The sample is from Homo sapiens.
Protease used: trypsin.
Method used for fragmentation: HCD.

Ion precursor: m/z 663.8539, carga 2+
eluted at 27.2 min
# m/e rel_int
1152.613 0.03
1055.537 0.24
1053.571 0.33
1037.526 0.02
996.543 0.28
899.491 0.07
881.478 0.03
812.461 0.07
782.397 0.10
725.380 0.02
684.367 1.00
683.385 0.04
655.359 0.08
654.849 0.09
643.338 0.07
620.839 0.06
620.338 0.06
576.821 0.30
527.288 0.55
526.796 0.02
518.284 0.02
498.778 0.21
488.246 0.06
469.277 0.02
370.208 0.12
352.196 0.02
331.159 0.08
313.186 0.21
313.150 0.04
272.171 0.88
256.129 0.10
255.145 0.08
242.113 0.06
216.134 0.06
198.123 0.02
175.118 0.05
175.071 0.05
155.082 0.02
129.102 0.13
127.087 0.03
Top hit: SSVGPSKPVSQ(deam)PR - 0.99
Calculated monoisotopic mass: 1325.6939 Da
Bonds covered: 10 of 12
Protein: Spindlin-1 (SPIN1, Q9Y657)
Protein's organism: Homo sapiens
Measured neutral mass: 1325.693 Da
Order taken from the database: P8-V9, S10-Q11
Peak annotations: 175.118 = y1 | 272.171 = y2 | 488.246 = y4 | 684.367 = y6 | 812.461 = y7 | 899.491 = y8 | 996.543 = y9 | 498.778 = y9++ | 1053.571 = y10 | 527.288 = y10++ | 576.821 = y11++ | 620.338 = y12++ | 175.071 = b2 | 331.159 = b4 | 643.338 = b7 | 1055.537 = b11 | 255.145 = y2-NH3 | 881.478 = y8-H2O | 518.284 = y10-H2O++ | 256.129 = b3-H2O | 313.150 = b4-H2O | 1037.526 = b11-H2O | 654.849 = parent-H2O++ | 127.087 = int. GP-CO | 155.082 = int. GP | 198.123 = int. SK-H2O | 216.134 = int. SK | 242.113 = int. GPS | 313.186 = int. PSK | 370.208 = int. GPSK | 620.839 = y12++ iso1